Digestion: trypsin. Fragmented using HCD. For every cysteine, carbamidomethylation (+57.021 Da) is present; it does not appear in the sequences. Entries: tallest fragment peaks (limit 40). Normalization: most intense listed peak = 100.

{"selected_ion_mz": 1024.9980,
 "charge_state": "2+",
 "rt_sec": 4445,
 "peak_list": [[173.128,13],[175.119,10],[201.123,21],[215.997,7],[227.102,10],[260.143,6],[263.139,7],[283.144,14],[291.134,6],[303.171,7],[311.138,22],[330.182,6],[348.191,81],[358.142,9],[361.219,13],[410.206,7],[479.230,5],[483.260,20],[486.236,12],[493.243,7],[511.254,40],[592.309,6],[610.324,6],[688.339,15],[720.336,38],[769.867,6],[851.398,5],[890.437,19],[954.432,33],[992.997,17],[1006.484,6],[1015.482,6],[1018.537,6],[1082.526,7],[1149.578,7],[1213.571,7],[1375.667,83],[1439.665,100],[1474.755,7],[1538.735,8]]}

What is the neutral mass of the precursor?
2047.981 Da = 2 × (m/z − 1.00728).

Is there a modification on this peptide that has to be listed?
Yes, the peptide bears oxidation on M12.

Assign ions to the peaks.
a2	173.128
y1	175.119
b2	201.123
internal PE	227.102
internal MK	260.143
internal YV	263.139
internal FY-CO	283.144
internal FY	311.138
b3-H2O	330.182
b3	348.191
internal PEM	358.142
y3	361.219
internal FYV	410.206
a4	483.260
internal PEMK	486.236
b4-H2O	493.243
b4	511.254
b5-H2O	592.309
b5	610.324
y12-CH4SO^2+	688.339
y12^2+	720.336
y13^2+	769.867
y14^2+	851.398
y8-CH4SO	890.437
y8	954.432
precursor-CH4SO^2+	992.997
y9-CH4SO	1018.537
y9	1082.526
y10-CH4SO	1149.578
y10	1213.571
y12-CH4SO	1375.667
y12	1439.665
y13	1538.735

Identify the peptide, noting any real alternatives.
SIFYVPEMKPSM(+15.99)FDVSR (99%)